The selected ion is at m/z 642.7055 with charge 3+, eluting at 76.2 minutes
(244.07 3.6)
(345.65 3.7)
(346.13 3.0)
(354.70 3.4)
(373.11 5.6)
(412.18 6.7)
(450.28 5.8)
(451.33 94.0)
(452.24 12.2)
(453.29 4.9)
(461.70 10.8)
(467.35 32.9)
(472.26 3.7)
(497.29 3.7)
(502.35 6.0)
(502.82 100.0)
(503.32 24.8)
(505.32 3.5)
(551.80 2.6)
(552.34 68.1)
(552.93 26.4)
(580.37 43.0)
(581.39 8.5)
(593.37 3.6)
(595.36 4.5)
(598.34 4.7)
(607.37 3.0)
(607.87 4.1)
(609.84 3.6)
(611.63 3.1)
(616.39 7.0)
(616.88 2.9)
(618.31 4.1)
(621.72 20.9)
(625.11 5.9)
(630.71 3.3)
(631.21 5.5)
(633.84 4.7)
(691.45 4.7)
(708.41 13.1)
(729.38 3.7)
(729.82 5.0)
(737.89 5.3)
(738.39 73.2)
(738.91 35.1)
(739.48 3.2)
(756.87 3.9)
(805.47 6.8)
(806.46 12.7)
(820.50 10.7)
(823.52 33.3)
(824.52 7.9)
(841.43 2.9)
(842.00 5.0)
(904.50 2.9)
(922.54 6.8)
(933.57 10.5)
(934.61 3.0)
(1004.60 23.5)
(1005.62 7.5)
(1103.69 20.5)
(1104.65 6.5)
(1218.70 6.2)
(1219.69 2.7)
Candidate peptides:
1. (+304.21)-TVSLDLAVDQEK(+304.21): 99%
Calculated mass: 1925.0967 Da; Precursor mass error: -1.0 ppm; Cleavages seen: 8 of 11; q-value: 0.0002; From protein: Lipoprotein (KY5_6127, A0A291QI75); Protein positions: 63-74
Ion assignments:
- y1, 451.33
- y2, 580.37
- y3, 708.41
- y3++, 354.70
- y4, 823.52
- y5, 922.54
- y5++, 461.70
- y6++, 497.29
- b2, 505.32
- b5, 820.50
- b6, 933.57
- b6++, 467.35
- b7, 1004.60
- b7++, 502.82
- b8, 1103.69
- b8++, 552.34
- b9, 1218.70
- b9++, 609.84
- b11++, 738.39
- y3-NH3, 691.45
- y4-H2O, 805.47
- y4-NH3, 806.46
- y5-H2O, 904.50
- b11-H2O++, 729.38
- y1 M+1, 452.24
- y2 M+1, 581.39
- y4 M+1, 824.52
- b6 M+1, 934.61
- b7 M+1, 1005.62
- b8 M+1, 1104.65
- b9 M+1, 1219.69

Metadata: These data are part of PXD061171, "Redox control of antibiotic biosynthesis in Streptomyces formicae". The biological material was derived from Streptomyces formicae. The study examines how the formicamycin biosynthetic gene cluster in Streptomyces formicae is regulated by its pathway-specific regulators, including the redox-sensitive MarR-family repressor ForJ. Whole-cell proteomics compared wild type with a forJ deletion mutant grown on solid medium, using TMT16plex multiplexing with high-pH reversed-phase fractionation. Cleavage enzyme: trypsin. Run on Orbitrap Eclipse, fragmented with CID. Expect fragment mass errors of up to 0.5 m/z.